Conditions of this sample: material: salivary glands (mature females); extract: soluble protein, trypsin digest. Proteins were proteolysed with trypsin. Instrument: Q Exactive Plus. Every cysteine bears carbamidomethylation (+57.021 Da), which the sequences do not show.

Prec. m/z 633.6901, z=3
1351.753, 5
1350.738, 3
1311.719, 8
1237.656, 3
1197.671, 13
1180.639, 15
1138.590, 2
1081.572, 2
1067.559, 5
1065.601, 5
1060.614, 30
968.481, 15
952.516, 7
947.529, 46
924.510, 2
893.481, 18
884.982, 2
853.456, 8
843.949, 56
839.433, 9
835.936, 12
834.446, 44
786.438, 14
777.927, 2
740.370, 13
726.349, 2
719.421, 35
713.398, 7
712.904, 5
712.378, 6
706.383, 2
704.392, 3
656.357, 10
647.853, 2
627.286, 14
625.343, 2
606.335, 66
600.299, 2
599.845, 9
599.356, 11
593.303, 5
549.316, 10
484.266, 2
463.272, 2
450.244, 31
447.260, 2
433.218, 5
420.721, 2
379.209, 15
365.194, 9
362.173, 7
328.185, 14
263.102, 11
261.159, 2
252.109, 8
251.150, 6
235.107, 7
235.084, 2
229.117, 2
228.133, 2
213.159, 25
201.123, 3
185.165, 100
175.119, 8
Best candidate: IVEFLNHLVDIGVAGFR
Probability: 0.75
Also possible: IVEFLNHVLDIGVAGFR, 0.20
Measured neutral mass: 1898.048 Da
Interpreted peaks, taking the likeliest candidate:
| m/z | ion |
|---|---|
| 175.119 | y1 |
| 379.209 | y3 |
| 450.244 | y4 |
| 549.316 | y5 |
| 606.335 | y6 |
| 719.421 | y7 |
| 834.446 | y8 |
| 843.949 | y15++ |
| 893.481 | y16++ |
| 213.159 | b2 |
| 853.456 | b7 |
| 1065.601 | b9 |
| 1180.639 | b10 |
| 1350.738 | b12 |
| 433.218 | y4-NH3 |
| 185.165 | a2 |
| 201.123 | internal-VE-CO |
| 228.133 | internal-LN |
| 229.117 | internal-VE |
| 251.150 | internal-HL |
| 252.109 | internal-NH |
| 261.159 | internal-FL |
| 328.185 | internal-LVD |
| 365.194 | internal-LNH |